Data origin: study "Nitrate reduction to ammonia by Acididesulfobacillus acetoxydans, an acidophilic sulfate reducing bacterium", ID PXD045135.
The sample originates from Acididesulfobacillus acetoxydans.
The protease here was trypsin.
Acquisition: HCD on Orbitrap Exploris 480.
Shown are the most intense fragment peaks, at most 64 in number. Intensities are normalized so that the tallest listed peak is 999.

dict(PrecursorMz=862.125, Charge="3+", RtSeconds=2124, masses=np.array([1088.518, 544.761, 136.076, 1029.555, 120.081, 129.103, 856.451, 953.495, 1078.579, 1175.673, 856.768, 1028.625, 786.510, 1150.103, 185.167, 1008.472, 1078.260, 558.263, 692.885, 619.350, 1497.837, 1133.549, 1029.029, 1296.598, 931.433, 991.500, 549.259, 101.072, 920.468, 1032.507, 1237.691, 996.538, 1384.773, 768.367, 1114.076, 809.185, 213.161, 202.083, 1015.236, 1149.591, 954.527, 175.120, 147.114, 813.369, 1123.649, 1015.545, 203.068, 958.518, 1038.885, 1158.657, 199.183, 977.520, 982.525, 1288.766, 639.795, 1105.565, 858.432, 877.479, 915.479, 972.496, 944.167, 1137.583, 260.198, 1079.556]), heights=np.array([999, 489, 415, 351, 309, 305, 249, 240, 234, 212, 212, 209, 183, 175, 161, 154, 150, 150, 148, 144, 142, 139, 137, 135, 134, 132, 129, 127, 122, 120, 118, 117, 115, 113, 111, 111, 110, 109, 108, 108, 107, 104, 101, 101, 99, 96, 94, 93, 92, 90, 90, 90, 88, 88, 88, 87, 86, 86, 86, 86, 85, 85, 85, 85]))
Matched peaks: y1+ (147.11), y2+ (260.20), y7+ (786.51), y9+ (1028.63), y10+ (1175.67), y11+ (1288.77), b7+ (768.37), b8+ (931.43), b10+ (1133.55), b11+ (1296.60), y1-H2O+ (129.10), y10-NH3+ (1158.66), y18-NH3++ (1029.03), b10-H2O++ (558.26), b11-H2O++ (639.80), p-NH3+++ (856.45), immonium Q (101.07), immonium F (120.08), immonium Y (136.08)
Candidate sequences:
#1 EQRPEGAYTTYLFNQGLDKILK (prob. 0.90)
Modifications: none
Calculated mass: 2583.3333 Da
Backbone bonds with an ion: 9 of 21
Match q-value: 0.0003
Source protein: Histidine biosynthesis bifunctional protein HisIE (hisI, A0A8S0WQ58)
Species: Acididesulfobacillus acetoxydans
Probably co-isolated: ILQELREAGLNFIPGGGAENFSPR (3+, m/z 862.46): y1+ (175.12), y11+ (1088.52), b10+ (1123.65), b11+ (1237.69), b12+ (1384.77)